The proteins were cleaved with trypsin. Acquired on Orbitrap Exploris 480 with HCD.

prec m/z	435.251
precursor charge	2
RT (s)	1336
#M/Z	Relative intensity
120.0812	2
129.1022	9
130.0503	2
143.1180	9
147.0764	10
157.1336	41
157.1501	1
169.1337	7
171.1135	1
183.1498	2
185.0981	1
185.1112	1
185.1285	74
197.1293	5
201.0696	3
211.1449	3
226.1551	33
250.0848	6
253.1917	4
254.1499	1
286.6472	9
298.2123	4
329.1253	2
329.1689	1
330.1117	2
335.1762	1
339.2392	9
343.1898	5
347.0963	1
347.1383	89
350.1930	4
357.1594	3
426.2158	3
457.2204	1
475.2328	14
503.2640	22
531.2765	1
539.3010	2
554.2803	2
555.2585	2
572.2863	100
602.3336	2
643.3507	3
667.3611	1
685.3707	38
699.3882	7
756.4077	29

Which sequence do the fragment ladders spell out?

The precursor at m/z 435.251 with charge 2+ has a neutral mass of 868.487 Da.

The y series is read from the C-terminus and starts from water plus a proton (19.018):
y1 147.0764: +128.0586 = Q
y2 250.0848: +103.0084 = C
y3 347.1383: +97.0535 = P
y4 475.2328: +128.0945 = K
y5 572.2863: +97.0535 = P
y6 685.3707: +113.0844 = L/I
y7 756.4077: +71.0370 = A
Last y ion to MH+: 113.09 = L/I

b series, N-terminal end first, starting from the mass of a proton (1.007):
b2 185.1285: +184.1212 = a gap that could be A + L/I
b3 298.2123: +113.0838 = L/I

Matched peptide: IALPKPCQ. Calculated mass: 868.484 Da. These steps cannot tell L from I.

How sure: near certain
Interpreted peaks: y1 +Q = 147.0764, y2 +C = 250.0848, y3 +P = 347.1383, y4 +K = 475.2328, y5 +P = 572.2863, y5++ = 286.6472, y6 +L = 685.3707, y6++ = 343.1898, y7 +A = 756.4077, b2 +IA = 185.1285, b3 +L = 298.2123, y1-NH3 = 130.0503, y3-H2O = 329.1253, y3-NH3 = 330.1117, y4-H2O = 457.2204, y5-NH3 = 555.2585, a2 = 157.1336, internal LP-CO = 183.1498, internal PC = 201.0696, internal LP = 211.1449, internal PK = 226.1551, internal LPK = 339.2392, internal PKPC = 426.2158
Probable co-eluting peptide: GLPVPAGMK/2 at m/z 435.25, with b2 = 171.1135, y3 = 335.1762, y5 = 503.2640, y6 = 602.3336, y7 = 699.3882